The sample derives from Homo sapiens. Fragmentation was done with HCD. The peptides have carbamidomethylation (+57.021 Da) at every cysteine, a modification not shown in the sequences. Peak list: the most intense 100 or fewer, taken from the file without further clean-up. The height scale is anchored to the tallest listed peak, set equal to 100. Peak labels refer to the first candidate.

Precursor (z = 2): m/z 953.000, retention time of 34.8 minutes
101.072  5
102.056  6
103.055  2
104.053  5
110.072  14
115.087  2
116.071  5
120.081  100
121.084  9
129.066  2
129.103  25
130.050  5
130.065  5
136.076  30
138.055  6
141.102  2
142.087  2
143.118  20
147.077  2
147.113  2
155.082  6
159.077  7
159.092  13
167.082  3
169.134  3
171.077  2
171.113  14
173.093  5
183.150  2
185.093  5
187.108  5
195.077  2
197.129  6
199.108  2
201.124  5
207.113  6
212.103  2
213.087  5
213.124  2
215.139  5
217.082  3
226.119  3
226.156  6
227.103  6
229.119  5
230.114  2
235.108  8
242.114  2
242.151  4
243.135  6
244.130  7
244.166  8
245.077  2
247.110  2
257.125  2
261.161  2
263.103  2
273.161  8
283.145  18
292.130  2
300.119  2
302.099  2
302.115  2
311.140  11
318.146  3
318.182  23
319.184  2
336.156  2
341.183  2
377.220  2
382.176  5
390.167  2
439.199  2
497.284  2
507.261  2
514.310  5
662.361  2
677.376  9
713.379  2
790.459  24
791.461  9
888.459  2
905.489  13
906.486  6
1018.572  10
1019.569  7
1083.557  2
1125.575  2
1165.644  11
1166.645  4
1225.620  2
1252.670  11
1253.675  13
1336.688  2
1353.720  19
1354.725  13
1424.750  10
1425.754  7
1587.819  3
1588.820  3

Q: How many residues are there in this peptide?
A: A total of 16 residues.

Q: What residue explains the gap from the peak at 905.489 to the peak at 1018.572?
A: A difference of 113.083 is observed; it matches leucine or isoleucine (L/I), residue mass 113.084.

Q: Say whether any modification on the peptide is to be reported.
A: Modifications to report: none.

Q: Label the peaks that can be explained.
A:
ion	m/z
y1 +K	147.113
y2 +P	244.166
y4 +RN	514.310
y5 +Y	677.376
y6 +L	790.459
y7 +D	905.489
y8 +L	1018.572
y9 +F	1165.644
y10 +S	1252.670
y11 +T	1353.720
y12 +A	1424.750
y13 +Y	1587.819
b2 +GI	171.113
b3 +F	318.182
y1-H2O	129.103
y2-H2O	226.156
y3-NH3	341.183
y4-NH3	497.284
y7-NH3	888.459
y11-NH3	1336.688
a2	143.118
internal AT-H2O	155.082
internal AT	173.093
internal LD-CO	201.124
internal YA-CO	207.113
internal NP	212.103
internal LD	229.119
internal YA	235.108
internal IF	261.161
internal FY-CO	283.145
internal FY	311.140
internal YAT-H2O	318.146
internal YAT	336.156
internal FYA	382.176
immonium F	120.081
immonium Y	136.076
immonium F 13C	121.084
b3 13C	319.184
y6 13C	791.461
y7 13C	906.486
y8 13C	1019.569
y9 13C	1166.645
y10 13C	1253.675
y11 13C	1354.725
y12 13C	1425.754
y13 13C	1588.820

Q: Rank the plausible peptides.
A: GIFYATSFLDLYRNPK (very high)

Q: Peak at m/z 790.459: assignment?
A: The peak at m/z 790.459 is assigned to y6, which represents the last 6 residues (LYRNPK), charge 1+.

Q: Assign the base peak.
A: m/z 120.081: immonium F, the immonium ion of phenylalanine.

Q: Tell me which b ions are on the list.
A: b2 and b3.